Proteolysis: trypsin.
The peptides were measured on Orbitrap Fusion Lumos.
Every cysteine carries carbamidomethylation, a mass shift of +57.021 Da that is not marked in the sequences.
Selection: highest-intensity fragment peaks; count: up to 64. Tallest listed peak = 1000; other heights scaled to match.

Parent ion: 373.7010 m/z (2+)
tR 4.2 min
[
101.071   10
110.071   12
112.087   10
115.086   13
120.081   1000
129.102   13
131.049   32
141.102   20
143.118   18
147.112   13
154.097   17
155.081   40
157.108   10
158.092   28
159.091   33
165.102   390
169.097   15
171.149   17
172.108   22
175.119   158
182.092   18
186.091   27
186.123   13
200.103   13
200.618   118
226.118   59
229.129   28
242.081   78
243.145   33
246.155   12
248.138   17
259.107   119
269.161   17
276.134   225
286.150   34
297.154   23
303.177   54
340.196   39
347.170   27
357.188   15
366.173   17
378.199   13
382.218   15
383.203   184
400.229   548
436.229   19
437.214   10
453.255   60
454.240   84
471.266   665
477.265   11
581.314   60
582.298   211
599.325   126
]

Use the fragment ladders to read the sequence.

Taking the precursor at m/z 373.7010 with its charge of 2+, we get a neutral mass of 745.387 Da.

In the y series, reading runs from the C-terminus and begins at water plus a proton (19.018):
y1 175.119: +156.101 = R
y2 246.155: +71.036 = A
y3 303.177: +57.022 = G
y4 400.229: +97.052 = P
y5 471.266: +71.037 = A
y6 599.325: +128.059 = Q
From the end of the y ladder to the whole peptide (MH+): 147.07 = F

b ladder (N-terminus first), start = proton (1.007):
b2 276.134: +275.127 = a gap that could be F + Q, or K + M(+15.99)
b3 347.170: +71.036 = A

Peptide match FQAPGAR; calc. mass 745.387 Da.

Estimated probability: 99%
Assignments: y1 175.119, y2 246.155, y3 303.177, y4 400.229, y4++ 200.618, y5 471.266, y6 599.325, b2 276.134, b3 347.170, y1-H2O 157.108, y1-NH3 158.092, y2-NH3 229.129, y3-NH3 286.150, y4-H2O 382.218, y4-NH3 383.203, y5-NH3 454.240, y6-NH3 582.298, b2-NH3 259.107, a2 248.138, int. AP-CO 141.102, int. PG 155.081, int. AP 169.097, int. QA-CO 172.108, int. QA 200.103, int. APG 226.118, int. QAP 297.154, immonium Q 101.071, immonium R-NH3 112.087, immonium F 120.081